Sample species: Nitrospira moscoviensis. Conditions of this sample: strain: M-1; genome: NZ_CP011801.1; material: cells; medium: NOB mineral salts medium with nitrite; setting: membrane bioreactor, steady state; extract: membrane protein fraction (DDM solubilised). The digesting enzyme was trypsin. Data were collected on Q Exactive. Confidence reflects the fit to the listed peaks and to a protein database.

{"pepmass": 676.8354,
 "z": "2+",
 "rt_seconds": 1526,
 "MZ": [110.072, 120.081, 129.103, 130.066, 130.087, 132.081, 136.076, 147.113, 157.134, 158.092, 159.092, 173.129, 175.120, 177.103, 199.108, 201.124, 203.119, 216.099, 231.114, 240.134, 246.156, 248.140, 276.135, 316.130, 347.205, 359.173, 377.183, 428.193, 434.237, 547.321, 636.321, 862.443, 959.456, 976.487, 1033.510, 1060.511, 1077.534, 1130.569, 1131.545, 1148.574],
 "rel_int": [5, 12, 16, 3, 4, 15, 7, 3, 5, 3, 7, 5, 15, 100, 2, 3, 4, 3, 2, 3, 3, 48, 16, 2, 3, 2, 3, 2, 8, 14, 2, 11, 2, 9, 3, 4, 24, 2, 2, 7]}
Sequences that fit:
  (cam)-FATNWELSTAR (80%)
Fragment annotation: 120.081 -> imm F, 158.092 -> y1-NH3, 159.092 -> imm W, 173.129 -> LS-CO internal, 175.120 -> y1, 177.103 -> a1, 201.124 -> LS internal, 216.099 -> TN internal, 246.156 -> y2, 248.140 -> a2, 276.135 -> b2, 316.130 -> WE internal, 347.205 -> y3, 359.173 -> b3-H2O, 377.183 -> b3, 434.237 -> y4, 547.321 -> y5, 862.443 -> y7, 959.456 -> y8-NH3, 976.487 -> y8, 1060.511 -> y9-NH3, 1077.534 -> y9, 1130.569 -> y10-H2O, 1131.545 -> y10-NH3, 1148.574 -> y10